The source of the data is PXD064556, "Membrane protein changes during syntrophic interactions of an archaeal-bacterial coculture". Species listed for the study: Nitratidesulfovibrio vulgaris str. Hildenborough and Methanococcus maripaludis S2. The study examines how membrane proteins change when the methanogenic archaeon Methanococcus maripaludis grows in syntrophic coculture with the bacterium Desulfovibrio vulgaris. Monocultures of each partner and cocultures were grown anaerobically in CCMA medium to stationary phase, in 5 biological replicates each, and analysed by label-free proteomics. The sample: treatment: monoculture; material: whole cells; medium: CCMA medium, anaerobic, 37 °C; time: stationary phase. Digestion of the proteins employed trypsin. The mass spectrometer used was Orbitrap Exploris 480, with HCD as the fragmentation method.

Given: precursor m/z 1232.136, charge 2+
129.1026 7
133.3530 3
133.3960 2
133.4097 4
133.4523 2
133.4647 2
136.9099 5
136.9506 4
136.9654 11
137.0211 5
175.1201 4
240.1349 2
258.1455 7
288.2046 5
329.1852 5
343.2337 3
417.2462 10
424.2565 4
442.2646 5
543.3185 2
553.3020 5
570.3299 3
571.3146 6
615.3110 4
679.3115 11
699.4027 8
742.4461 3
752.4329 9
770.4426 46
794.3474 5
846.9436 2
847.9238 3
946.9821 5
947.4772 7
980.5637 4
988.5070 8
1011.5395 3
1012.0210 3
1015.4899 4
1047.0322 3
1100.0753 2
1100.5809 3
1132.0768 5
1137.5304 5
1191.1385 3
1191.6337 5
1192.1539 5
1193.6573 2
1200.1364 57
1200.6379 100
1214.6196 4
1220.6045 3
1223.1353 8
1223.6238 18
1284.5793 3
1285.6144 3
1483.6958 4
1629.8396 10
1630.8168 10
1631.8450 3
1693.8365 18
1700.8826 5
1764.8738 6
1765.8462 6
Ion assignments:
* 175.1201 = y1
* 240.1349 = b3-18
* 258.1455 = b3
* 288.2046 = y2
* 329.1852 = internal AEK
* 417.2462 = y3
* 424.2565 = b5-18
* 442.2646 = b5
* 543.3185 = a6
* 553.3020 = b6-18
* 571.3146 = b6
* 615.3110 = y5-64
* 679.3115 = y5
* 699.4027 = b7
* 742.4461 = a8
* 752.4329 = b8-18
* 770.4426 = b8
* 794.3474 = y6
* 946.9821 = y16^2
* 947.4772 = y16^2 13C
* 980.5637 = b10
* 1015.4899 = b19-17^2
* 1047.0322 = y18^2
* 1100.0753 = y20-64^2
* 1100.5809 = y20-64^2 13C
* 1132.0768 = y20^2
* 1137.5304 = y9
* 1200.1364 = p-64^2
* 1200.6379 = p-64^2 13C
* 1220.6045 = y10-64
* 1223.1353 = p-18^2
* 1223.6238 = p-17^2
* 1284.5793 = y10
* 1483.6958 = y12
* 1629.8396 = y14-64
* 1693.8365 = y14
* 1764.8738 = y15
Call: SIGLAEKAPIAQFSQKDM[Oxidation]DELR - weak; or SIGLAEKAPIAQFSQKDM[Oxidation]DEIR - weak
Mass alone cannot separate the I and L versions.
Precursor neutral mass: 2462.257 Da